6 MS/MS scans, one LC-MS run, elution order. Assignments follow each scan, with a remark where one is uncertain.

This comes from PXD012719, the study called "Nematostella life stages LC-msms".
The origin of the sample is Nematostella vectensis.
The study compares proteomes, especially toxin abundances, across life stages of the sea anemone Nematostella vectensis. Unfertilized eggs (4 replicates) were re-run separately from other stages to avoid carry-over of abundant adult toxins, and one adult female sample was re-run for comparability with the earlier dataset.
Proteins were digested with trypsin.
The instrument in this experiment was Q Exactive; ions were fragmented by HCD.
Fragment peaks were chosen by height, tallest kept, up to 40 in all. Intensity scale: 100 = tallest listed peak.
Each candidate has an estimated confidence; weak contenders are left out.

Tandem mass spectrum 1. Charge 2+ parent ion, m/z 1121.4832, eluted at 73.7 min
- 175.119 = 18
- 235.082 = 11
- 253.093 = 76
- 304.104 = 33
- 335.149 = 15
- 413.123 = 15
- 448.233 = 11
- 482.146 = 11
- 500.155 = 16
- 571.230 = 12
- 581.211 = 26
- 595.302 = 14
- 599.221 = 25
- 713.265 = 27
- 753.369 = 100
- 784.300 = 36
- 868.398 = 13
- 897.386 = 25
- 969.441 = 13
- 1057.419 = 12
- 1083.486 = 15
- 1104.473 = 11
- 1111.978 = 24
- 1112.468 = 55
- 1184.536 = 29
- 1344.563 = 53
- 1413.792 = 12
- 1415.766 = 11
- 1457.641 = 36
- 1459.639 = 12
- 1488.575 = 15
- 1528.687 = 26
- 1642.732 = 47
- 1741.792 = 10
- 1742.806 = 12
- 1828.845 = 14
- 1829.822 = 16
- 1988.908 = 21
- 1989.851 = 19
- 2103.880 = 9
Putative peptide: HDC[Carbamidomethyl]SVNALC[Carbamidomethyl]TNTDGTFIC[Carbamidomethyl]R at M+1 (99%)
Monoisotopic mass: 2239.9409 Da
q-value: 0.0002
Measured neutral mass: 2240.952 Da (M+1 peak)
Order not shown by the fragments: G14-T15
Assigned peaks:
- 175.119 = 18 = y1
- 235.082 = 11 = b2-H2O
- 253.093 = 76 = b2
- 304.104 = 33 = ?
- 335.149 = 15 = y2
- 413.123 = 15 = b3
- 448.233 = 11 = y3
- 482.146 = 11 = b4-H2O
- 500.155 = 16 = b4
- 571.230 = 12 = b10-NH3 2+
- 581.211 = 26 = b5-H2O
- 595.302 = 14 = y4
- 599.221 = 25 = b5
- 713.265 = 27 = b6
- 753.369 = 100 = y6
- 784.300 = 36 = b7
- 868.398 = 13 = y7
- 897.386 = 25 = b8
- 969.441 = 13 = y8
- 1057.419 = 12 = b9
- 1083.486 = 15 = y9
- 1104.473 = 11 = ?
- 1111.978 = 24 = parent-H2O 2+
- 1112.468 = 55 = parent-NH3 2+
- 1184.536 = 29 = y10
- 1344.563 = 53 = y11
- 1413.792 = 12 = ?
- 1415.766 = 11 = ?
- 1457.641 = 36 = y12
- 1459.639 = 12 = ?
- 1488.575 = 15 = b13
- 1528.687 = 26 = y13
- 1642.732 = 47 = y14
- 1741.792 = 10 = y15
- 1742.806 = 12 = y15 iso1
- 1828.845 = 14 = y16
- 1829.822 = 16 = ?
- 1988.908 = 21 = ?
- 1989.851 = 19 = ?
- 2103.880 = 9 = y18

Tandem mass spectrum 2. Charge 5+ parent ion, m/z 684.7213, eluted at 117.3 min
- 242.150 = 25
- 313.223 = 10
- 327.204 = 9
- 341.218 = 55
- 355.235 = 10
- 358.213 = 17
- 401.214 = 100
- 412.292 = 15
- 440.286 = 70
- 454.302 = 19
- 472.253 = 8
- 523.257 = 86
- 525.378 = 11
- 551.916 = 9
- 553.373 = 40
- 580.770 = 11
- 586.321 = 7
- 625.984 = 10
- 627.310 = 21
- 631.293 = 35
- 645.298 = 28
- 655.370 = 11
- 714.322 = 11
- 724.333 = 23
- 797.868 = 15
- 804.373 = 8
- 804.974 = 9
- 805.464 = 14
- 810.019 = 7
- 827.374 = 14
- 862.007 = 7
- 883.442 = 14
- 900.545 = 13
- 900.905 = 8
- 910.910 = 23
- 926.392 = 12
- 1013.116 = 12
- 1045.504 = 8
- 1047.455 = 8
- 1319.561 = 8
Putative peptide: GLPIFIDAYSMHHDPEFWTDPERFDPER at M+2 (90%)
Monoisotopic mass: 3416.5561 Da
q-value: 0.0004
Measured neutral mass: 3418.570 Da (M+2 peak)
Order not shown by the fragments: G1-I4, F5-I6, D7-Y9, S10-D14, P15-E16, P21-D25, P26-R28
Assigned peaks:
- 242.150 = 25 = ?
- 313.223 = 10 = ?
- 327.204 = 9 = ?
- 341.218 = 55 = ?
- 355.235 = 10 = ?
- 358.213 = 17 = int(PIF)
- 401.214 = 100 = y3
- 412.292 = 15 = ?
- 440.286 = 70 = ?
- 454.302 = 19 = ?
- 472.253 = 8 = ?
- 523.257 = 86 = y8 2+
- 525.378 = 11 = ?
- 551.916 = 9 = ?
- 553.373 = 40 = ?
- 580.770 = 11 = y9 2+
- 586.321 = 7 = int(PIFID)
- 625.984 = 10 = ?
- 627.310 = 21 = ?
- 631.293 = 35 = y10 2+
- 645.298 = 28 = y5-H2O
- 655.370 = 11 = ?
- 714.322 = 11 = ?
- 724.333 = 23 = y11 2+
- 797.868 = 15 = y12 2+
- 804.373 = 8 = ?
- 804.974 = 9 = ?
- 805.464 = 14 = ?
- 810.019 = 7 = y19 3+
- 827.374 = 14 = ?
- 862.007 = 7 = ?
- 883.442 = 14 = ?
- 900.545 = 13 = ?
- 900.905 = 8 = ?
- 910.910 = 23 = y14 2+
- 926.392 = 12 = y22 3+
- 1013.116 = 12 = y24 3+
- 1045.504 = 8 = y8
- 1047.455 = 8 = ?
- 1319.561 = 8 = ?

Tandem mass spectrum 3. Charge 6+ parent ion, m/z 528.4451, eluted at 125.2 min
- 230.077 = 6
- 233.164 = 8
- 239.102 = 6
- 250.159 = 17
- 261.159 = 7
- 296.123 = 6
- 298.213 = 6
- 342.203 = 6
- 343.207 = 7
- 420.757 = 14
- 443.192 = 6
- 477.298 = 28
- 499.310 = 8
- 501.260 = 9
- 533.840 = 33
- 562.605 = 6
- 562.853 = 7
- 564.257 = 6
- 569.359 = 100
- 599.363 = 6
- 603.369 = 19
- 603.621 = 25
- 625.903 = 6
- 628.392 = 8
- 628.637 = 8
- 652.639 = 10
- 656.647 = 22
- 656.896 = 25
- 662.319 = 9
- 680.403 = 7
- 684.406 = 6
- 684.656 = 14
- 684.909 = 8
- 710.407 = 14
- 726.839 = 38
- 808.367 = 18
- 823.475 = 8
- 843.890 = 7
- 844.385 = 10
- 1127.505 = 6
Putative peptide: IFMHPNYHSPVQ[Deamidated]YANDIALLLLDRPAR (95%)
Monoisotopic mass: 3164.6230 Da
Precursor error: +1.3 ppm
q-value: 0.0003
Measured neutral mass: 3164.627 Da
Order not shown by the fragments: I1-F2, M3-S9, P10-V11, N15-D16, L21-D23, P25-R27
Assigned peaks:
- 230.077 = 6 = int(ND)
- 233.164 = 8 = a2
- 239.102 = 6 = ?
- 250.159 = 17 = y4 2+
- 261.159 = 7 = b2
- 296.123 = 6 = ?
- 298.213 = 6 = int(IAL)
- 342.203 = 6 = int(LLD)
- 343.207 = 7 = y3
- 420.757 = 14 = y7 2+
- 443.192 = 6 = ?
- 477.298 = 28 = y8 2+
- 499.310 = 8 = y4
- 501.260 = 9 = ?
- 533.840 = 33 = y9 2+
- 562.605 = 6 = ?
- 562.853 = 7 = ?
- 564.257 = 6 = b9 2+
- 569.359 = 100 = y10 2+
- 599.363 = 6 = ?
- 603.369 = 19 = ?
- 603.621 = 25 = ?
- 625.903 = 6 = y11 2+
- 628.392 = 8 = ?
- 628.637 = 8 = ?
- 652.639 = 10 = ?
- 656.647 = 22 = ?
- 656.896 = 25 = ?
- 662.319 = 9 = b11 2+
- 680.403 = 7 = ?
- 684.406 = 6 = ?
- 684.656 = 14 = ?
- 684.909 = 8 = ?
- 710.407 = 14 = ?
- 726.839 = 38 = b12 2+
- 808.367 = 18 = b13 2+
- 823.475 = 8 = y7-NH3
- 843.890 = 7 = b14 2+
- 844.385 = 10 = b14 2+ iso1
- 1127.505 = 6 = b9

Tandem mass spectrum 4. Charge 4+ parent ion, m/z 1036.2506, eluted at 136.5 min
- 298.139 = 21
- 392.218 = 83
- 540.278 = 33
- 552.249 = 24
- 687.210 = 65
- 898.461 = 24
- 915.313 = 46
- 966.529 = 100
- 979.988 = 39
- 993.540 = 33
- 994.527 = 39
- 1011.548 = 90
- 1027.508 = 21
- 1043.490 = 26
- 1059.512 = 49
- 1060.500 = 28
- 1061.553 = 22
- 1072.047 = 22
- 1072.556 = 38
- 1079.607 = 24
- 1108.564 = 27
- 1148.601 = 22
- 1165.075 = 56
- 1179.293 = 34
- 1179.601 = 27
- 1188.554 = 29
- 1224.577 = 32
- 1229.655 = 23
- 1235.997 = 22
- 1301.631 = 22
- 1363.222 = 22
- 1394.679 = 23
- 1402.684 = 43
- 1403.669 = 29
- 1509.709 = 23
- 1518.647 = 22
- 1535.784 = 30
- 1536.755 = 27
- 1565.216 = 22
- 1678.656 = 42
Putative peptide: ILSASPQSNIPEDDDDIDAALSDLQLTLEGSSHSTTSPAK at M+3 (60%)
Measured neutral mass: 4140.973 Da (M+3 peak)
Assigned peaks:
- 298.139 = 21 = ?
- 392.218 = 83 = ?
- 540.278 = 33 = int(PQSNI)
- 552.249 = 24 = ?
- 687.210 = 65 = int(PEDDDD)
- 898.461 = 24 = b9
- 915.313 = 46 = ?
- 966.529 = 100 = ?
- 979.988 = 39 = y19 2+
- 993.540 = 33 = b10-H2O
- 994.527 = 39 = b10-NH3
- 1011.548 = 90 = b10
- 1027.508 = 21 = y20-H2O 2+
- 1043.490 = 26 = y30 3+
- 1059.512 = 49 = y11
- 1060.500 = 28 = ?
- 1061.553 = 22 = ?
- 1072.047 = 22 = y21 2+
- 1072.556 = 38 = y21 2+ iso1
- 1079.607 = 24 = ?
- 1108.564 = 27 = ?
- 1148.601 = 22 = ?
- 1165.075 = 56 = y23 2+
- 1179.293 = 34 = ?
- 1179.601 = 27 = ?
- 1188.554 = 29 = y12
- 1224.577 = 32 = ?
- 1229.655 = 23 = ?
- 1235.997 = 22 = ?
- 1301.631 = 22 = y13
- 1363.222 = 22 = ?
- 1394.679 = 23 = ?
- 1402.684 = 43 = y14
- 1403.669 = 29 = ?
- 1509.709 = 23 = ?
- 1518.647 = 22 = ?
- 1535.784 = 30 = ?
- 1536.755 = 27 = ?
- 1565.216 = 22 = ?
- 1678.656 = 42 = ?

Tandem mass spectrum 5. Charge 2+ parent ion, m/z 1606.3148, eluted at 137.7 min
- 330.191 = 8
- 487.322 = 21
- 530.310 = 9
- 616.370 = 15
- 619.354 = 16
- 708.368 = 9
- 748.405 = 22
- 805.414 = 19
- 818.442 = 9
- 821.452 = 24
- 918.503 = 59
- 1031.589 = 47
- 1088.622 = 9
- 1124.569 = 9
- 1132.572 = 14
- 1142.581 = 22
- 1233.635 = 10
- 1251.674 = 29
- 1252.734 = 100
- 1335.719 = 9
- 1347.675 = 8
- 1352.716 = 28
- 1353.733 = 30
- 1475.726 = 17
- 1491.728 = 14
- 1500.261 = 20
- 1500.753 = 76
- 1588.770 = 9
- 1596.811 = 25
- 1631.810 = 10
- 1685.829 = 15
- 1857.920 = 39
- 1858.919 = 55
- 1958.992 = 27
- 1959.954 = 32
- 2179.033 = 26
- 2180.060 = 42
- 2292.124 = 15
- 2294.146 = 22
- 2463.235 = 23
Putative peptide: LPHSIAEGIIGYTPEGVQNTWQAMEGLVAK at M+2 (99%)
Monoisotopic mass: 3208.6227 Da
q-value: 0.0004
Measured neutral mass: 3210.615 Da (M+2 peak)
Order not shown by the fragments: L1-P2, H3-A6, P14-E15, G16-V17, W21-Q22, G26-K30
Assigned peaks:
- 330.191 = 8 = b3-H2O
- 487.322 = 21 = y5
- 530.310 = 9 = b5-H2O
- 616.370 = 15 = y6
- 619.354 = 16 = b6
- 708.368 = 9 = ?
- 748.405 = 22 = b7
- 805.414 = 19 = b8
- 818.442 = 9 = y8
- 821.452 = 24 = ?
- 918.503 = 59 = b9
- 1031.589 = 47 = b10
- 1088.622 = 9 = b11
- 1124.569 = 9 = ?
- 1132.572 = 14 = y10
- 1142.581 = 22 = ?
- 1233.635 = 10 = y11
- 1251.674 = 29 = b12
- 1252.734 = 100 = ?
- 1335.719 = 9 = ?
- 1347.675 = 8 = y12
- 1352.716 = 28 = b13
- 1353.733 = 30 = ?
- 1475.726 = 17 = y13
- 1491.728 = 14 = y28-NH3 2+
- 1500.261 = 20 = y28 2+
- 1500.753 = 76 = y28 2+ iso1
- 1588.770 = 9 = ?
- 1596.811 = 25 = parent-NH3 2+
- 1631.810 = 10 = y15
- 1685.829 = 15 = ?
- 1857.920 = 39 = y17
- 1858.919 = 55 = y17 iso1
- 1958.992 = 27 = y18
- 1959.954 = 32 = b19-NH3
- 2179.033 = 26 = y20
- 2180.060 = 42 = ?
- 2292.124 = 15 = y21
- 2294.146 = 22 = ?
- 2463.235 = 23 = b23

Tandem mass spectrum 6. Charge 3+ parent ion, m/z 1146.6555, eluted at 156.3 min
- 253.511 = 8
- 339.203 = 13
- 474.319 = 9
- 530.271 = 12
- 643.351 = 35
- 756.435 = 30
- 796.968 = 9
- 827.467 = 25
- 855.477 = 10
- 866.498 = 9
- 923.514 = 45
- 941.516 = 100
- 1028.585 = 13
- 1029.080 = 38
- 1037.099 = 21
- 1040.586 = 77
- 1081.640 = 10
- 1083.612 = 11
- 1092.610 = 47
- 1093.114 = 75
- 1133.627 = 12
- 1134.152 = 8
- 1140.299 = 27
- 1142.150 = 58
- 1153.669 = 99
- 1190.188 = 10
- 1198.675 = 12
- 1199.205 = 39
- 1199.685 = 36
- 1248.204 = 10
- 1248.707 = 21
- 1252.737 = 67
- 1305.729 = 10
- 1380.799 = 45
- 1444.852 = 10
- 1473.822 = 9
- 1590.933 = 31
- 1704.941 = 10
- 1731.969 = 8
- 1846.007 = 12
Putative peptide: IIKHSFEIIHLLTGENPLQVLVNAIINSGPR at M+2 (90%)
Monoisotopic mass: 3434.9402 Da
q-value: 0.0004
Measured neutral mass: 3436.945 Da (M+2 peak)
Order not shown by the fragments: I1-E7, H10-L12, T13-E15, P17-L18, N27-R31
Assigned peaks:
- 253.511 = 8 = ?
- 339.203 = 13 = int(PLQ)
- 474.319 = 9 = b4-H2O
- 530.271 = 12 = y5
- 643.351 = 35 = y6
- 756.435 = 30 = y7
- 796.968 = 9 = ?
- 827.467 = 25 = y8
- 855.477 = 10 = b7
- 866.498 = 9 = b15 2+
- 923.514 = 45 = b16 2+
- 941.516 = 100 = y9
- 1028.585 = 13 = b18 2+
- 1029.080 = 38 = b18 2+ iso1
- 1037.099 = 21 = ?
- 1040.586 = 77 = y10
- 1081.640 = 10 = b9
- 1083.612 = 11 = b19-H2O 2+
- 1092.610 = 47 = b19 2+
- 1093.114 = 75 = b19 2+ iso1
- 1133.627 = 12 = b20-NH3 2+
- 1134.152 = 8 = ?
- 1140.299 = 27 = parent-NH3 3+
- 1142.150 = 58 = b20 2+
- 1153.669 = 99 = y11
- 1190.188 = 10 = b21-NH3 2+
- 1198.675 = 12 = b21 2+
- 1199.205 = 39 = ?
- 1199.685 = 36 = ?
- 1248.204 = 10 = ?
- 1248.707 = 21 = ?
- 1252.737 = 67 = y12
- 1305.729 = 10 = ?
- 1380.799 = 45 = y13
- 1444.852 = 10 = b12
- 1473.822 = 9 = ?
- 1590.933 = 31 = y15
- 1704.941 = 10 = ?
- 1731.969 = 8 = b15
- 1846.007 = 12 = b16